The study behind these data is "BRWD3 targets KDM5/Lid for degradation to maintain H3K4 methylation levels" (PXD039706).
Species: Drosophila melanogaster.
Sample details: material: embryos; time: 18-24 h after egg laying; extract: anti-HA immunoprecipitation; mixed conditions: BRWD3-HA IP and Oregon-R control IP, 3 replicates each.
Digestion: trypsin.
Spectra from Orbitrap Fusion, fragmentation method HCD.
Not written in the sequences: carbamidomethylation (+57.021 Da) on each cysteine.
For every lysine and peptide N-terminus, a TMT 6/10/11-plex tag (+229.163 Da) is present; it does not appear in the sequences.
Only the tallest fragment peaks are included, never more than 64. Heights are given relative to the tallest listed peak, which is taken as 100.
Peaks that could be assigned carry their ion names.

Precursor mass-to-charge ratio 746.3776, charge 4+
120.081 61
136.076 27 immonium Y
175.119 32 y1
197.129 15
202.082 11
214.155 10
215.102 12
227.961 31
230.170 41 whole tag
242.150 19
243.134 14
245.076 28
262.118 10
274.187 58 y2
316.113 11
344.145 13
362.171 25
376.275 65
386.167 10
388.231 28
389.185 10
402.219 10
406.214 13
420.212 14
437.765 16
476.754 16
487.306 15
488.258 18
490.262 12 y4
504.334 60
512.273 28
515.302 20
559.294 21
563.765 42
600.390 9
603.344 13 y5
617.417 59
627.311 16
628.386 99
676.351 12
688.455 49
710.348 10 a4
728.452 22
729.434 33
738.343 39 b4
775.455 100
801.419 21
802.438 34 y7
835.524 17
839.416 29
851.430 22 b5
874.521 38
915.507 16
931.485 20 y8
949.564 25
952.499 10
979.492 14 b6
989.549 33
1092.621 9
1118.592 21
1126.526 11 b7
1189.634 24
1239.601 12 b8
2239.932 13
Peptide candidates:
#1 YCGQLQM[+15.9949]IQEQISNLEAQITDVR: near certain, 99%
Modifications: oxidation on M7
Calculated mass: 2981.4789 Da
Error: +0.8 ppm
Intensity explained: 21%
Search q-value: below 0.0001
Protein match: Keratin, type I cytoskeletal 9 (KRT9, P35527)
Residues: 405-427
Protein's organism: Homo sapiens
Measured neutral mass: 2981.481 Da
Residues the ladder does not order: Y1-Q4, Q9-L15, A17-Q18, T20-D21